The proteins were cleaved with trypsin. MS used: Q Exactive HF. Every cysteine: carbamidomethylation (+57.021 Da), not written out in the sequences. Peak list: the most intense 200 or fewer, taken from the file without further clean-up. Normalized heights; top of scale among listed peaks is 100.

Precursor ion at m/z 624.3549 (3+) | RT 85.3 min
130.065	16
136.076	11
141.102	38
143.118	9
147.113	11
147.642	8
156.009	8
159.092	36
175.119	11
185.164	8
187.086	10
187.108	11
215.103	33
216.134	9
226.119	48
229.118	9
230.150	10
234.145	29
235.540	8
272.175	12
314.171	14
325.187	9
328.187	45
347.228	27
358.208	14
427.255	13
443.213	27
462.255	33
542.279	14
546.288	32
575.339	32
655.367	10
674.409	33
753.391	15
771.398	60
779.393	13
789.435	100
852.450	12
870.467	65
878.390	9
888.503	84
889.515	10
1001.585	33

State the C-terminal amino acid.
K (lysine).

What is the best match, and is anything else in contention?
1. TKQTSPQVIVDVLDISK 99%

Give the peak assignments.
789.435  y7
888.503  y8
870.467  b8
771.398  b7
226.119  internal PQ
328.187  internal IVD
674.409  y6
462.255  y4
215.103  internal VD
1001.585  y9
575.339  y5
546.288  b5
234.145  y2
347.228  y3
443.213  internal DVLD
753.391  b7-H2O
358.208  b3
314.171  internal VDV
427.255  internal VIVD
852.450  b8-H2O
187.108  internal VD-CO
147.113  y1
230.150  b2
325.187  internal PQV
229.118  internal LD
216.134  y2-H2O

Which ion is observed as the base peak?
The peak at m/z 789.435 is y7: the last 7 residues (DVLDISK), charge 1+.